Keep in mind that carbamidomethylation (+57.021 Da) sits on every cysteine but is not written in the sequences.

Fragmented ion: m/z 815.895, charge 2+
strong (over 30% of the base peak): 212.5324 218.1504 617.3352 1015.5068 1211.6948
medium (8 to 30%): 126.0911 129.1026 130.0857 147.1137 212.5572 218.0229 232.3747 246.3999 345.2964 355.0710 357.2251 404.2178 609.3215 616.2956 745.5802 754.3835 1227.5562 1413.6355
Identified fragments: 147.1137 y1, 218.1504 y2, 404.2178 y4, 616.2956 y6, 357.2251 b3, 754.3835 b7, 1015.5068 b9, 1227.5562 b11, 1413.6355 b13, 129.1026 y1-H2O, 130.0857 y1-NH3
Likeliest peptide: TVRPANDFNPDADAK
Probability correct: 90%
Runners-up: none
Modified residues: none
Intensity explained: 42%
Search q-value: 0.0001
From protein: Annexin A6 (ANXA6, P08133)
Position in protein: 356-370
Taxon: Homo sapiens
Order taken from the database: T1-R3, P4-D7, F8-N9, P10-D11, A12-D13

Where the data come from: The sample derives from Homo sapiens. Digest: trypsin. Tandem mass spectra were obtained on Q Exactive HF.